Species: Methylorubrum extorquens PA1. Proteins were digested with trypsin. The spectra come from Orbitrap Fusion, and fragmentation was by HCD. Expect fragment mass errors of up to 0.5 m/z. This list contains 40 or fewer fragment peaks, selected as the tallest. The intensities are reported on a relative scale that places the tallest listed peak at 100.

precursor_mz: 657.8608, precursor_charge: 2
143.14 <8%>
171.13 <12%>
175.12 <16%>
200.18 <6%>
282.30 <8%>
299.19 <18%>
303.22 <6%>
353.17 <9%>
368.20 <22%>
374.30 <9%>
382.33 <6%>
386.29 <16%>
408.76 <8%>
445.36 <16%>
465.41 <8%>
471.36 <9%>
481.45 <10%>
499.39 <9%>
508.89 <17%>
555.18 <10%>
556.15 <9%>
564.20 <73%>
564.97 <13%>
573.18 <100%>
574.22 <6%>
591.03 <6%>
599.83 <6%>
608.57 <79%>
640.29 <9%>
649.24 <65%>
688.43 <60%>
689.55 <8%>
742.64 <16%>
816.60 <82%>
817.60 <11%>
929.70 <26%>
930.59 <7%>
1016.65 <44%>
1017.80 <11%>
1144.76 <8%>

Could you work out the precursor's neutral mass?
Neutral mass: 1313.707 Da; formula: (m/z − 1.00728) × 2.

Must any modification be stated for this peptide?
No, nothing to report.

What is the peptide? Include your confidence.
VAQSIKDQAAQR
Conf.: very high

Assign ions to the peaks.
143.14 (a2), 171.13 (b2), 175.12 (y1), 282.30 (b3-NH3), 299.19 (b3), 303.22 (y2), 368.20 (b4-H2O), 374.30 (y3), 386.29 (b4), 408.76 (y7++), 445.36 (y4), 465.41 (y8++), 471.36 (a5 or b9++), 481.45 (b5-H2O), 499.39 (b5), 508.89 (y9++), 573.18 (y10++ or y5), 608.57 (y11++), 649.24 (prec-H2O++), 688.43 (y6), 689.55 (y6 13C), 742.64 (b7), 816.60 (y7), 817.60 (y7 13C), 929.70 (y8), 930.59 (y8 13C), 1016.65 (y9), 1017.80 (y9 13C), 1144.76 (y10)

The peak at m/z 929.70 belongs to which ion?
m/z 929.70 is assigned as y8, that is, the last 8 residues (IKDQAAQR), charge 1+.

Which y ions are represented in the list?
y1, y2, y3, y4, y6, y7, y8, y9, y10 and y11.

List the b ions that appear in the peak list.
b2, b3, b4, b5 and b7.